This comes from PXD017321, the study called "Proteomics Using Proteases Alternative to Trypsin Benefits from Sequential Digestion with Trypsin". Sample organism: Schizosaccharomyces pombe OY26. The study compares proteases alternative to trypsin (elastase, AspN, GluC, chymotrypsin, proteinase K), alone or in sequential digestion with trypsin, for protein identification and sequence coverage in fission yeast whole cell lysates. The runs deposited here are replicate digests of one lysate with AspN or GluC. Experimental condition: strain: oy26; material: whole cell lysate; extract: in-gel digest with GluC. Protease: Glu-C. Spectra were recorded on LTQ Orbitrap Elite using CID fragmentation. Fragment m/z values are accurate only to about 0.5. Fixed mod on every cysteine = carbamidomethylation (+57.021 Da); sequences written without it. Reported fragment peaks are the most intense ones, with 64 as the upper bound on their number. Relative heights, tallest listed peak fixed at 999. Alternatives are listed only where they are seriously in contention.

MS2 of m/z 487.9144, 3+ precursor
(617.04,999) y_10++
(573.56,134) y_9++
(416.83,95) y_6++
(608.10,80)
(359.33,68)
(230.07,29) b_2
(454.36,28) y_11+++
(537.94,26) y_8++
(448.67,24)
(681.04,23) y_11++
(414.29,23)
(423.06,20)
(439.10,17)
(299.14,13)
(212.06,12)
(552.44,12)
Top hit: TKSAIEDRQREE
Estimated probability: 99%
Theoretical neutral mass: 1460.7219 Da; Precursor error: -0.4 ppm; Bonds covered: 5 of 11; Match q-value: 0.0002; Taxon: Schizosaccharomyces pombe; Measured neutral mass: 1460.721 Da